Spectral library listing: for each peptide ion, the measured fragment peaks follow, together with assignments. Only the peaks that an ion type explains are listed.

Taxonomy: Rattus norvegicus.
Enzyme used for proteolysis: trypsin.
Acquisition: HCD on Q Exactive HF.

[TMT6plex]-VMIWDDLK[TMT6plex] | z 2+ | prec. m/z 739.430
159.093/37 <immonium W>
230.171/999 <intact tag>
301.244/392 <a1>
329.240/635 <b1>
376.276/543 <y1>
432.289/87 <a2>
460.281/597 <b2>
489.360/877 <y2>
545.371/86 <a3>
573.365/433 <b3>
604.386/457 <y3>
719.414/192 <y4>
730.423/72 <precursor-H2O^2>
759.449/125 <b4>
874.471/300 <b5>
905.495/409 <y5>
989.498/457 <b6>
1018.586/197 <y6>
1102.587/96 <b7>
1149.621/355 <y7>
Est. probability: 0.99